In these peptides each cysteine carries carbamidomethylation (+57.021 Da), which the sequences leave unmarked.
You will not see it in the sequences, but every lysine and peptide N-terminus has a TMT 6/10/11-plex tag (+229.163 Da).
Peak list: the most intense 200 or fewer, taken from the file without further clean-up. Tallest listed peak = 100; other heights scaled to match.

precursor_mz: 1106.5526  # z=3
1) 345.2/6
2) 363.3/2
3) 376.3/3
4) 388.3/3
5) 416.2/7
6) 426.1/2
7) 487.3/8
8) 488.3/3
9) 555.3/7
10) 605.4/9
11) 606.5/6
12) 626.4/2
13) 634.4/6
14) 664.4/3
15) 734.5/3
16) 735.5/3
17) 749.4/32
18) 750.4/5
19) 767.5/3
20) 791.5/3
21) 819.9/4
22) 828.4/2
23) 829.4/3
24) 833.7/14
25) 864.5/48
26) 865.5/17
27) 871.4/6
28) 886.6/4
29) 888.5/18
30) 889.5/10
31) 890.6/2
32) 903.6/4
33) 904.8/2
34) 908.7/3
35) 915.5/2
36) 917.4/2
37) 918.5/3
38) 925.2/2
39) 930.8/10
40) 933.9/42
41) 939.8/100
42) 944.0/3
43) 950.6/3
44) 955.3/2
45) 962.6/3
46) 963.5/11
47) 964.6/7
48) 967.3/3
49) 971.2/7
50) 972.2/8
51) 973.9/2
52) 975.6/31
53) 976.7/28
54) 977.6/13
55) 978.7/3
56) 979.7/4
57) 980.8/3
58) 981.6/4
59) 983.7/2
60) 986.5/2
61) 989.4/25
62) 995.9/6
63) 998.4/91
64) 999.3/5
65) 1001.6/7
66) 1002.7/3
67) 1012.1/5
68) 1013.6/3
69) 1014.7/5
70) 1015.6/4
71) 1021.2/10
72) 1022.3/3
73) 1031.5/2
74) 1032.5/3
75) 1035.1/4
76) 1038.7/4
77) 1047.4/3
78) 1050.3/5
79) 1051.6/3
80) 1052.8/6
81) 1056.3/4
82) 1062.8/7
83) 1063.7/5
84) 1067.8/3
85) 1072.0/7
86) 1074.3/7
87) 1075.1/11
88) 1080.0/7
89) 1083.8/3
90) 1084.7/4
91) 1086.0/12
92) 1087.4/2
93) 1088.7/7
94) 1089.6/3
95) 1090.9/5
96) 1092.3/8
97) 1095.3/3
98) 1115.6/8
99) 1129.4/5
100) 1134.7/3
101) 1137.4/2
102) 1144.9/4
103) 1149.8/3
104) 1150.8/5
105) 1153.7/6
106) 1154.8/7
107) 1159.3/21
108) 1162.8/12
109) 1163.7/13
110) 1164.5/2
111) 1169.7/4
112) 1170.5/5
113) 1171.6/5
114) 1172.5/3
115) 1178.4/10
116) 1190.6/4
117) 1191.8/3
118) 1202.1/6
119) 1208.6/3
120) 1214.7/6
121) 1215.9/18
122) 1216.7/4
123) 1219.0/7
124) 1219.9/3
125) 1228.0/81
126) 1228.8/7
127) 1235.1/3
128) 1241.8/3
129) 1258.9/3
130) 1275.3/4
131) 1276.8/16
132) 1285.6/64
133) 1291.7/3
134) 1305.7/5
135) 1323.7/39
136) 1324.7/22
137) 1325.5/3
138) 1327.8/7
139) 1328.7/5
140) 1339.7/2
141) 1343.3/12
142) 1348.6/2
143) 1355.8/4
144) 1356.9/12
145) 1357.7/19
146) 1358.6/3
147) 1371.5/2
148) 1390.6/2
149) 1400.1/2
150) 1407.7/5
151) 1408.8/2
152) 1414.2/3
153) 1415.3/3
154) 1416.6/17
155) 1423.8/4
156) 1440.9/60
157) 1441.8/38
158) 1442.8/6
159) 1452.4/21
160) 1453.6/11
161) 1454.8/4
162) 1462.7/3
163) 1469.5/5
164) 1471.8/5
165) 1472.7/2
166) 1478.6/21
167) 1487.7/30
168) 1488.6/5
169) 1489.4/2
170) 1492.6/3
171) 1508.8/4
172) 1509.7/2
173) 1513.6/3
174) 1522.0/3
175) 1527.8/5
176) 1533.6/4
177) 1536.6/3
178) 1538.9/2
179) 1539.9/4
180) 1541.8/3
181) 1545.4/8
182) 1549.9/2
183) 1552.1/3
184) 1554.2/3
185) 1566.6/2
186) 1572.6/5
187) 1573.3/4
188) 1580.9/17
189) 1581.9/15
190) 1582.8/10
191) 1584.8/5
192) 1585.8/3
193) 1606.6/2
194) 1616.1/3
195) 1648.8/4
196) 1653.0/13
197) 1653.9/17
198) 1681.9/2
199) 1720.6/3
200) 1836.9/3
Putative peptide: DAAFDDVSGTDEGRPDLLVNLPGELESTR - 99%
Elemental formula: C138[13C]4H226N37[15N]O53
Calculated monoisotopic mass: 3316.6262 Da
Precursor mass error: +2.9 ppm
Residues whose order the peaks leave open: S8-T10, G13-R14, P15-D16, G23-E24, L25-E26, S27-R29
Labelled peaks:
mz,ion
939.8,b16++
998.4,y18++
1228.0,y23++
1285.6,y24++
1440.9,y13
864.5,b6
933.9,y17++
1323.7,b11
1441.8,y13 13C
749.4,b5
1487.7,y28++
1324.7,b11 13C
1478.6,b26++ or y28-H2O++
1159.3,b20++
888.5,y8
1215.9,b21++
865.5,b6 13C
1416.6,y26++
1653.9,y15 13C
833.7,b14++
1653.0,y15
963.5,b7
1178.4,y22++
889.5,y8 13C
605.4,y5
487.3,b3
1115.6,y10
1001.6,y9
1327.8,y12
964.6,b7 13C
634.4,b4
1214.7,y11
1328.7,y12 13C
750.4,b5 13C
791.5,y7
1208.6,b10
1002.7,y9 13C
488.3,b3 13C
1032.5,b8-H2O
388.3,a2
363.3,y3

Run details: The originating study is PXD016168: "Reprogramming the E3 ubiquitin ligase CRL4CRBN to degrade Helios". The biological source of the sample is Homo sapiens. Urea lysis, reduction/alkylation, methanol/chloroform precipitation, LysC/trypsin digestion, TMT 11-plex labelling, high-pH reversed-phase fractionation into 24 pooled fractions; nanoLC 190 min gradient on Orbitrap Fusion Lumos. Experimental condition: run type: fraction series; strain: Jurkat; material: cells; health: T-cell acute lymphoblastic leukemia cell line; time: 4 hours; tmt channels: vehicle (DMSO) x3, ALV1 1 µM, ALV2 1 µM; fraction: 10. The enzyme used for digestion was trypsin. Instrument: Orbitrap Fusion Lumos (fragmentation by CID). Fragment masses are of low resolution, good to about 0.5 m/z.